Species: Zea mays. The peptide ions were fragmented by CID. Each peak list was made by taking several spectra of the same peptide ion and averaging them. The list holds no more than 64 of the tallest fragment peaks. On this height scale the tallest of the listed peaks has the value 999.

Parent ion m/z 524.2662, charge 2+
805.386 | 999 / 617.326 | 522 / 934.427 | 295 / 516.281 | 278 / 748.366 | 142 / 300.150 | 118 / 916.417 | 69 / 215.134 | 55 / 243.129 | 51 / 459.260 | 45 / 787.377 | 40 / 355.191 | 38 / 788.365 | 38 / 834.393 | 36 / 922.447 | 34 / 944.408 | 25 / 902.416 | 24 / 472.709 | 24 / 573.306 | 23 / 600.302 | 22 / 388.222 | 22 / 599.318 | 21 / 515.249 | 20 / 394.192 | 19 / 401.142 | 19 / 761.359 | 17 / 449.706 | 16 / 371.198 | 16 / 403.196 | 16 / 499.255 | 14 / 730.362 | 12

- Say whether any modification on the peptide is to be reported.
  None to report.

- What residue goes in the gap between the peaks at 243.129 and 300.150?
  They sit 57.021 apart, and that matches glycine (G) (residue mass 57.021).

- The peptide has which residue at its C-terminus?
  R (arginine).

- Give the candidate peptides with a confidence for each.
  LEGMTGANVR - near certain

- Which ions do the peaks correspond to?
  805.39 → y8
617.33 → y6
934.43 → y9
516.28 → y5
748.37 → y7
300.15 → b3
916.42 → y9-H2O
215.13 → a2
243.13 → b2
459.26 → y4
787.38 → y8-H2O
788.37 → y8-NH3
600.30 → y6-NH3
388.22 → y3
599.32 → y6-H2O
515.25 → precursor-H2O(2+)
394.19 → y8-H2O(2+)
371.20 → y3-NH3
403.20 → y8(2+)
499.26 → y5-NH3
730.36 → y7-H2O

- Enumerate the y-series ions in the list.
  y3, y4, y5, y6, y7, y8 and y9.